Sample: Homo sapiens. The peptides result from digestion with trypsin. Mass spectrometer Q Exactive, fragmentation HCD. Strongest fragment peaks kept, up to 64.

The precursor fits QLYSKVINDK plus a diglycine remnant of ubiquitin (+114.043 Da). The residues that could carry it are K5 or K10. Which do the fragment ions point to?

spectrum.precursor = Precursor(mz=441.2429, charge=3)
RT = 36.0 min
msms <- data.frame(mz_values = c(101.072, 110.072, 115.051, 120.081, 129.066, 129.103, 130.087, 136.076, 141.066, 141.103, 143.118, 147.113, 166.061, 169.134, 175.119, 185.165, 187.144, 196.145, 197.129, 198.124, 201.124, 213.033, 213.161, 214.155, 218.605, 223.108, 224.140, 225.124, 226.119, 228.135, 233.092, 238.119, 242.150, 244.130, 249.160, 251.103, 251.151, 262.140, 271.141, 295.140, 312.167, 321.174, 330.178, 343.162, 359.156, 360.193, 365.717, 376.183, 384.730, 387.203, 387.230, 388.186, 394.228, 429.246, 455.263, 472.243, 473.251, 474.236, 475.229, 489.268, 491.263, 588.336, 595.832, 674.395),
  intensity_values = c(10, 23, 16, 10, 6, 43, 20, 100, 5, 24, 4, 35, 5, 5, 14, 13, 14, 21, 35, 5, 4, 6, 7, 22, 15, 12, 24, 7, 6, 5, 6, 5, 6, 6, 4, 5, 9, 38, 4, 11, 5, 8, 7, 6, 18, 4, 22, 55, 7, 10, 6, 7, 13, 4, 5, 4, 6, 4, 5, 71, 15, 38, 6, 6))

With the modification at K5, the peptide reads QLYSK[GG]VINDK. The observation of y1 at 147.113, y2 at 262.140 and y4 at 489.268 is consistent with K5 and inconsistent with K10.

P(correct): 0.99
Assignments:
101.07,a1
129.10,y1-H2O
130.09,y1-NH3
136.08,Y immonium
147.11,y1
185.17,VI-CO internal
213.16,VI internal
214.16,a2
223.11,YS-CO internal
224.14,b2-H2O
225.12,b2-NH3
228.14,IN internal
233.09,YS-H2O internal
242.15,b2
244.13,y2-H2O
251.10,YS internal
262.14,y2
312.17,SK[GG]-H2O internal
330.18,SK[GG] internal
343.16,IND internal
359.16,y3-NH3
376.18,y3
387.20,b3-H2O
388.19,b3-NH3
429.25,SK[GG]V internal
472.24,y4-NH3
474.24,b4-H2O
489.27,y4
588.34,y5